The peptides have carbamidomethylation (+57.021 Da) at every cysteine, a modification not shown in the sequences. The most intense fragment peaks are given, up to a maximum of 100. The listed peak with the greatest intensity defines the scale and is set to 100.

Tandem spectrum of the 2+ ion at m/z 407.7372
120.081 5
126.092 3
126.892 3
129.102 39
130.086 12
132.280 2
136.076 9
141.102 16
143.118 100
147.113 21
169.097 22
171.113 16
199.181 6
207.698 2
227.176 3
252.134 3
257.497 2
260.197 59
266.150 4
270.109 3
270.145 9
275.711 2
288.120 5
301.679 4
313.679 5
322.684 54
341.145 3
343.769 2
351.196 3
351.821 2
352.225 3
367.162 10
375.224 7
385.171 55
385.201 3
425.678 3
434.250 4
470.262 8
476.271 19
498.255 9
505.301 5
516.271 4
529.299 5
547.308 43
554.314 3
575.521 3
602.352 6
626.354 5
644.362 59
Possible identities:
* GIPATDLK, very high
Modifications: none; Formula: C36H63N9O12; Explained intensity: 84%; Bonds covered: 6 of 7; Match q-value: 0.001; From protein: BRCA2-interacting transcriptional repressor EMSY (LOC113493186, A0A7E5VEX5); Location: 527-534; Observed mass: 813.460 Da; Stretches of unproven order: G1-I2
Interpreted peaks: 143.118 a2, 260.197 y2, 644.362 y6, 385.171 internal PATD, 322.684 y6++, 547.308 y5, 129.102 y1-H2O, 169.097 internal PA, 147.113 y1, 476.271 y4, 171.113 b2, 141.102 internal PA-CO, 130.086 y1-NH3, 498.255 internal PATDL, 270.145 internal PAT, 375.224 y3, 288.120 internal ATD, 529.299 y5-H2O, 626.354 y6-H2O, 313.679 y6-H2O++, 252.134 internal PAT-H2O, 270.109 internal ATD-H2O

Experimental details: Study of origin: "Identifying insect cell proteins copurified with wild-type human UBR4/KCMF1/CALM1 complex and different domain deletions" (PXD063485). Sample organism: Trichoplusia ni. Experimental condition: strain: High Five cells; material: purified recombinant human UBR4/KCMF1/CALM1 complex with copurified insect proteins; extract: HisTrap affinity and size-exclusion purification. Proteins were subjected to digestion with trypsin. Peptides were fragmented with HCD and the spectra were recorded on Orbitrap Exploris 480.